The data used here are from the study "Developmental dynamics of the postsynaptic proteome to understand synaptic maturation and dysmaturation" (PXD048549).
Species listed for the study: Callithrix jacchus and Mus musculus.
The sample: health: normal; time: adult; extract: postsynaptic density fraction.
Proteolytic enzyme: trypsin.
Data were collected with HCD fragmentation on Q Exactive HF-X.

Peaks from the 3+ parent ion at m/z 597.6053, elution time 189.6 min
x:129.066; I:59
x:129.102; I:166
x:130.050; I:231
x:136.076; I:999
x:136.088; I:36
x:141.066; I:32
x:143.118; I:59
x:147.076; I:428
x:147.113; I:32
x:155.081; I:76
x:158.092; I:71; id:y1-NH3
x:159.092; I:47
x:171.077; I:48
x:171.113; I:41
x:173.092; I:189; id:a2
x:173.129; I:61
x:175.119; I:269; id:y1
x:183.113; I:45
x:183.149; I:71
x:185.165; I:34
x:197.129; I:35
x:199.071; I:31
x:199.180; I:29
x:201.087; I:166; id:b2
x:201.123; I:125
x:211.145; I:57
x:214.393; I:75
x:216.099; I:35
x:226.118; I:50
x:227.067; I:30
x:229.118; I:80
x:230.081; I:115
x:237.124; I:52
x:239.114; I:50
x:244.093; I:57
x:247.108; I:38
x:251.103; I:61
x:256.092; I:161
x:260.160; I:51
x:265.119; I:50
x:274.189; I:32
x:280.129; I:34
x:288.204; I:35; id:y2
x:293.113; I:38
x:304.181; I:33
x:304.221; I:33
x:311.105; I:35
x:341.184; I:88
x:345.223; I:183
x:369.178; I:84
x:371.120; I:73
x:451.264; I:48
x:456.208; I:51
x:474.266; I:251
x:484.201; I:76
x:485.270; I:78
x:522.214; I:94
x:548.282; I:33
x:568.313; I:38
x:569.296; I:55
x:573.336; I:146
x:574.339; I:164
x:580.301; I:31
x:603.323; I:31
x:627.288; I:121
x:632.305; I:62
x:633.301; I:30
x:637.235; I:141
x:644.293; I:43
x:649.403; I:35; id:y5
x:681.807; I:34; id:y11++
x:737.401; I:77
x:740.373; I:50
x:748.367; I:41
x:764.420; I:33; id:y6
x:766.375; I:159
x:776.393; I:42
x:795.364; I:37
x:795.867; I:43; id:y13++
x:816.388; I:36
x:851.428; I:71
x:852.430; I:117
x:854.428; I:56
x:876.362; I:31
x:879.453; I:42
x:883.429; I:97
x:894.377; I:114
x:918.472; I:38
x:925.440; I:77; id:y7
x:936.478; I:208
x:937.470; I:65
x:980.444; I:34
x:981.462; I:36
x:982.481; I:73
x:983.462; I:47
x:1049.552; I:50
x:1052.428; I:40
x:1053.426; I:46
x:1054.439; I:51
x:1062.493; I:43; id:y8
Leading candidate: AEVENGEHC[Carboxymethyl]DFTILR 90%
Mods: carboxymethylation on C9 | Molecular formula: C75H115N21O28S | Error: -0.0 ppm | Explained intensity: 12% | Backbone bonds with an ion: 8 of 14 | Order not fixed by the main ion series: A1-E2, V3-E4, N5-E7, F11-I13